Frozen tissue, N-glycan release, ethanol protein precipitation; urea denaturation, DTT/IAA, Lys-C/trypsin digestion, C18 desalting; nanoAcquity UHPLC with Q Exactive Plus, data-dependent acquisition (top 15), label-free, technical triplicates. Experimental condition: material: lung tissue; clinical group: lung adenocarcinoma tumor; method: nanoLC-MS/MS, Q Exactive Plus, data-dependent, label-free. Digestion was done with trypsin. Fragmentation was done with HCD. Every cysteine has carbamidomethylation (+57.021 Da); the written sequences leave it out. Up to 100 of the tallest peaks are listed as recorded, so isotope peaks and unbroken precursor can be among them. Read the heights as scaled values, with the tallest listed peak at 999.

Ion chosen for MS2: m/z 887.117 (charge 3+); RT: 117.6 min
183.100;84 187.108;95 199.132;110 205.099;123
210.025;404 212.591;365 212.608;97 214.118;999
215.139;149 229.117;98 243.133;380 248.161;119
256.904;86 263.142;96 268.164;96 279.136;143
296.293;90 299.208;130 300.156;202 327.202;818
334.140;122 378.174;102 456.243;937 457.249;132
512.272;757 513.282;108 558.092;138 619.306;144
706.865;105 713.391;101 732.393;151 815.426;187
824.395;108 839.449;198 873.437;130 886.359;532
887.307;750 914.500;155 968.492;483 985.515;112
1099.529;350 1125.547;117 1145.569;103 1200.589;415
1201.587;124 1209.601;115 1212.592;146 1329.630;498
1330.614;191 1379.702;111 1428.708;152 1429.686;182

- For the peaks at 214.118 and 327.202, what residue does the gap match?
  A gap of 113.084 fits leucine or isoleucine (L/I), residue mass 113.084.

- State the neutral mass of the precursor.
  In daltons, 2658.329, from (m/z − 1.00728) × 3.

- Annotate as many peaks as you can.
  y2 (248.161) | y4 (512.272) | y7 (839.449) | y8 (968.492) | y9 (1099.529) | y10 (1200.589) | y11 (1329.630) | y12 (1428.708) | b2 (214.118) | b3 (327.202) | b4 (456.243) | b5 (619.306) | b6 (732.393) | b7-H2O (815.426) | b8-H2O (914.500) | a3 (299.208) | int. LT (215.139) | int. EV (229.117) | int. LE (243.133) | int. VAE (300.156) | b4 iso1 (457.249) | y10 iso1 (1201.587)

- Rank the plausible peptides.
  (carb)-GILEYLTVAEVVETMEDLVTYTK
Match confidence: 0.99

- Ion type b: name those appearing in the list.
  b2, b3, b4, b5 and b6.

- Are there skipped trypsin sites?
  There are none.

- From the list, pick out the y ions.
  y2, y4, y7, y8, y9, y10, y11 and y12.